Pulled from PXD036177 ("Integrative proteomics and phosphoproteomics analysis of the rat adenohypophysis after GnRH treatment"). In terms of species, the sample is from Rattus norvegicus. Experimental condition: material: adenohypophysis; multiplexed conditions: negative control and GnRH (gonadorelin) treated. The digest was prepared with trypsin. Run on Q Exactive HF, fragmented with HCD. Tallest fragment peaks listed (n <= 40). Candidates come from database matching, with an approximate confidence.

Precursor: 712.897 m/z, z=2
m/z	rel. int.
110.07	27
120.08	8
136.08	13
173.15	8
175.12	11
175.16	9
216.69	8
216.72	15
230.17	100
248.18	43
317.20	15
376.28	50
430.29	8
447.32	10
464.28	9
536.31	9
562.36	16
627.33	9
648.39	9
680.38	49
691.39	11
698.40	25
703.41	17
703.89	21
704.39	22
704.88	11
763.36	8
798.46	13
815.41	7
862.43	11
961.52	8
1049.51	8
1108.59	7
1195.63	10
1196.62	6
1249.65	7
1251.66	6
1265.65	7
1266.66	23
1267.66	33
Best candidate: (+229.16)-SFYSTYAK(+229.16), probability 99%
Modified residues: a TMT 6/10/11-plex tag on the N-terminus and a TMT 6/10/11-plex tag on K8 | Share of listed intensity explained: 45% | Backbone bonds with an ion: 6 of 7 | Organism: Rattus norvegicus | Residues the ladder does not order: S4-T5
Fragment matches: 230.17 cleaved tag, 376.28 y1, 704.39 prec-NH3++, 703.89 prec-H2O++, 317.20 b1, 136.08 imm(Y), 798.46 y5, 447.32 y2, 464.28 b2, 627.33 b3, 1049.51 b7, 961.52 y6, 120.08 imm(F), 430.29 y2-NH3, 815.41 b5, 1108.59 y7